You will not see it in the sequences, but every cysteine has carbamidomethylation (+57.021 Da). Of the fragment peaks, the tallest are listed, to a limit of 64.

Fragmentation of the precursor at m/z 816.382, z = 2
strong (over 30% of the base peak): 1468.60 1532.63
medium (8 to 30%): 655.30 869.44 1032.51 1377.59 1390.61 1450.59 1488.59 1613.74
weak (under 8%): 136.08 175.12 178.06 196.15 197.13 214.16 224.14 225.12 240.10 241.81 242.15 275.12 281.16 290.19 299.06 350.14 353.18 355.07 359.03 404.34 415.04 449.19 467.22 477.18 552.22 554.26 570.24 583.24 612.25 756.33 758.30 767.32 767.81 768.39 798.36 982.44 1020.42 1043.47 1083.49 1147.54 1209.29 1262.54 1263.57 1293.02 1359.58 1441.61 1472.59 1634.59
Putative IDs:
1. QLQDDYTITSYER [very strong]
Modifications: none | Elemental formula: C70H106N18O27 | Monoisotopic mass: 1630.7475 Da | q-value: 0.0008 | Precursor neutral mass: 1630.749 Da
Ions assigned: 175.12 = y1, 467.22 = y3, 554.26 = y4, 655.30 = y5, 768.39 = y6, 869.44 = y7, 1032.51 = y8, 1147.54 = y9, 1262.54 = y10, 1390.61 = y11, 242.15 = b2, 224.14 = b2-H2O, 225.12 = b2-NH3, 353.18 = b3-NH3, 583.24 = b5-NH3, 214.16 = a2, 136.08 = Y immonium

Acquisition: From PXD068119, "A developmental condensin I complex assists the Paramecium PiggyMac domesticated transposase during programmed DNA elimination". Sampled organism(s): Paramecium tetraurelia. The peptides result from digestion with trypsin. Note that the instrument was timsTOF Pro 2.